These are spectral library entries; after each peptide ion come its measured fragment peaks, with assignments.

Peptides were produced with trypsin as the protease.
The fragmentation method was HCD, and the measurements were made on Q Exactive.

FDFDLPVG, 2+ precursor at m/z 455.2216
707.343  2
638.285  7 b5
623.250  1
622.255  3
610.288  5 a5
593.264  2
576.247  1
525.198  13 b4
507.190  1 b4-H2O
491.214  7 int DFDL
480.177  1
478.233  1
463.222  1
410.172  2 b3
378.129  9 int DFD
376.187  6 int FDL
360.157  4
331.165  2
272.162  6 y3
263.103  15 b2
261.160  1
239.090  1
235.109  6 a2
233.164  1
229.119  2 int DL
217.134  2
217.098  3
201.125  1 int DL-CO
197.129  4 int PV
175.108  5 y2
169.134  7 int PV-CO
129.103  2
120.081  17 imm F
86.097  12 imm L/I
76.040  2 y1
72.082  35 imm V
70.066  100 imm P
Confidence in the match: 99%

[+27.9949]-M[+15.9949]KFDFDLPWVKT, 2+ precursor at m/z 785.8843
1268.659  6
1267.640  16 y10
1121.536  5
1120.574  18 y9
941.410  23 b7
923.396  9 b7-H2O
913.398  7
877.406  10 b7-CH4SO
859.397  7
858.477  6 y7
849.398  5
828.326  18 b6
783.321  6
764.320  9
753.885  5 precursor-CH4SO++
743.444  13 y6
713.296  6 b5
638.286  6
630.360  35 y5
594.099  5
588.278  5
566.226  15 b4
533.308  6 y4
511.305  9 int PWVK
496.284  4
451.200  11 b3
436.630  4
433.189  7 b3-H2O
423.210  4 a3
397.222  6 int LPW
388.162  4
387.202  11 b3-CH4SO
383.206  22 int PWV
378.127  6 int DFD
369.193  13
355.214  4
347.228  12 y3
329.218  5 y3-H2O
304.135  6 b2
286.122  21 b2-H2O
284.139  47 int PW
256.145  16 int PW-CO
248.161  59 y2
240.135  20 b2-CH4SO
231.133  5 y2-NH3
230.151  6 y2-H2O
228.171  15 int VK
222.124  25
221.861  3
212.140  8
176.040  3 b1
159.092  5 imm W
135.741  2
130.066  9
129.102  100
120.081  4 imm F
Confidence in the match: 90%